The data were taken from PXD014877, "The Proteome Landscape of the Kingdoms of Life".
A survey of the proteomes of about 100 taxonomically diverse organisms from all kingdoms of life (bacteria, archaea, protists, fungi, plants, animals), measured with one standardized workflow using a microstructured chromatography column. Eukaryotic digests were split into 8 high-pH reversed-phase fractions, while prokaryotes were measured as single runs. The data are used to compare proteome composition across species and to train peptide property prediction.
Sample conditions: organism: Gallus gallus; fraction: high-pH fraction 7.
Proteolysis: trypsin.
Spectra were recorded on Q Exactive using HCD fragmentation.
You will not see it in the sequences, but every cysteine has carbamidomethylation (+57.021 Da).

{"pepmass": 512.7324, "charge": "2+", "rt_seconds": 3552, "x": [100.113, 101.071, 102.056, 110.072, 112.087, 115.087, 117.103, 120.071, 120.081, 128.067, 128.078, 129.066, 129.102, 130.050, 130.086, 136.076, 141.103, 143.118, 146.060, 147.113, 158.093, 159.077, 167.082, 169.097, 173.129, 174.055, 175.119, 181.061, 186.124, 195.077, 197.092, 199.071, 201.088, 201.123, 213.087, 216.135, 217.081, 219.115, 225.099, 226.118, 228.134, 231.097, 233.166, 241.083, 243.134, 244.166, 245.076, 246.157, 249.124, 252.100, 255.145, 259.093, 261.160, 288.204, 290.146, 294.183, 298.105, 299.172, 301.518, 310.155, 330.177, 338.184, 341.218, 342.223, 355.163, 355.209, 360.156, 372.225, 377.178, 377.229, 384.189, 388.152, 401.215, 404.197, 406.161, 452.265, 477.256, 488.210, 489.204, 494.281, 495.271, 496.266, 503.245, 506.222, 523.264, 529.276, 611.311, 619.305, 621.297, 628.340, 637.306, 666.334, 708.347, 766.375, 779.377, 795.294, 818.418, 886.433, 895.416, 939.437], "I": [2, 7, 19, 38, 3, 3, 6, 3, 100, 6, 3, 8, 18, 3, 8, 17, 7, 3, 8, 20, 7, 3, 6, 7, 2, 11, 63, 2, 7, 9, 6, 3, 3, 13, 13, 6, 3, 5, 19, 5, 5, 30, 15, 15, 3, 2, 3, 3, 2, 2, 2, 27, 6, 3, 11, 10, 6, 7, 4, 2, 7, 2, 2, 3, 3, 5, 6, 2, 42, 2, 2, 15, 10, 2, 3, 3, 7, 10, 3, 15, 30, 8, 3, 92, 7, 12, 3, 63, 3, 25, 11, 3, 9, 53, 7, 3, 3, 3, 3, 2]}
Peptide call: EEFLESDR (99%)
PTMs: none
Calculated mass: 1023.4509 Da
Backbone bonds with an ion: 7 of 7
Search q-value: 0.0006
Protein's organism: Gallus gallus
Precursor neutral mass: 1023.450 Da
Assignments: a(1) 102.056, immonium R-NH3 112.087, immonium F 120.081, y(1)-NH3 158.093, y(1) 175.119, int(ES-H2O) 199.071, int(ES) 217.081, a(2) 231.097, int(FL-CO) 233.166, b(2)-H2O 241.083, int(LE) 243.134, b(2) 259.093, int(FL) 261.160, y(2) 290.146, y(5)(2+) 310.155, y(3)-NH3 360.156, y(3) 377.178, b(3)-H2O 388.152, b(3) 406.161, y(4)-H2O 488.210, y(4) 506.222, y(5) 619.305, y(6) 766.375, y(7) 895.416